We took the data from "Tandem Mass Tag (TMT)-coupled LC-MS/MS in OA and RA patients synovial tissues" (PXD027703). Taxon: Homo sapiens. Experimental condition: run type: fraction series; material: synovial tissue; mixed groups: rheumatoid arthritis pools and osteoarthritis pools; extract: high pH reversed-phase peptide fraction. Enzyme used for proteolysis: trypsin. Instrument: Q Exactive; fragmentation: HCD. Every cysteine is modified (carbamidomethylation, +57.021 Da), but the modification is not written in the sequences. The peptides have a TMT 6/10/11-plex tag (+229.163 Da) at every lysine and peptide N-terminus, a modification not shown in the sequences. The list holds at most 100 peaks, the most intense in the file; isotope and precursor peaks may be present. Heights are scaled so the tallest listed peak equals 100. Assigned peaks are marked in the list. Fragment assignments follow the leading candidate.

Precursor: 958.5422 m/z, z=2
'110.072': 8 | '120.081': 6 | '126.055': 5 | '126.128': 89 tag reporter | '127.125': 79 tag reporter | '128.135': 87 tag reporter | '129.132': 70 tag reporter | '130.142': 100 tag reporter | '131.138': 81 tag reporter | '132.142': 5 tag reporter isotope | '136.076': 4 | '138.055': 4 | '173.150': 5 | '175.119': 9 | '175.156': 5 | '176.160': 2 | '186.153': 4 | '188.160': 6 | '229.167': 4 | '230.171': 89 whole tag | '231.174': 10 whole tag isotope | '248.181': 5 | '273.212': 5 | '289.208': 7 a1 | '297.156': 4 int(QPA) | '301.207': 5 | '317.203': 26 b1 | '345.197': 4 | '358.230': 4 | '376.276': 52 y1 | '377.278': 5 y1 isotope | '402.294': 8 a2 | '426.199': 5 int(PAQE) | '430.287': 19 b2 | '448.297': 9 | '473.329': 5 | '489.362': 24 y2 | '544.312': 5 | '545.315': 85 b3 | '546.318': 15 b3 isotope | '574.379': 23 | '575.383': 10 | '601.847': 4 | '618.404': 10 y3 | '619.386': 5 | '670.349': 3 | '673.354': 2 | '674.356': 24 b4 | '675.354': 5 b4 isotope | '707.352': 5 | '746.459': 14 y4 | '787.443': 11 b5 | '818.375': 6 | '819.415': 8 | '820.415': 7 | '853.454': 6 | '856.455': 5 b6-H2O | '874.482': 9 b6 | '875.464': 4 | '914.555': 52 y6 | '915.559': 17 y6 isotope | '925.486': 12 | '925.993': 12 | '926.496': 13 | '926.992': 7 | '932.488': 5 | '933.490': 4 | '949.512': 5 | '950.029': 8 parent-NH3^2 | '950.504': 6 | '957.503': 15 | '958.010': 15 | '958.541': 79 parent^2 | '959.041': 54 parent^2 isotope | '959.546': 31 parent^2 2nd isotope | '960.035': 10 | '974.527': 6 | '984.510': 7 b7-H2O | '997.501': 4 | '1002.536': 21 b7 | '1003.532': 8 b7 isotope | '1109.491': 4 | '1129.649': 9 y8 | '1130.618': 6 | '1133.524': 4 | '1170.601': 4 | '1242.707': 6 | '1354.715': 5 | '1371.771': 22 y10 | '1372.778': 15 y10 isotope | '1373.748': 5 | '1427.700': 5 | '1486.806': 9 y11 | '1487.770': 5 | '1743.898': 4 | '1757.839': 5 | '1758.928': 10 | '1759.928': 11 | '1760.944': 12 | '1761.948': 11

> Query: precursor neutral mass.
By the relation M = (m/z − 1.00728) × 2, M is 1915.070 Da.

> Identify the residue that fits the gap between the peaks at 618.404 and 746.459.
The spacing comes out at 128.055. That corresponds to glutamine (Q), residue mass 128.059.

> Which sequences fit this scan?
SLDEISQPAQELK
P(correct): 99%

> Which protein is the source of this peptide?
Collagen alpha-3(VI) chain (COL6A3, P12111), residues 561 to 573.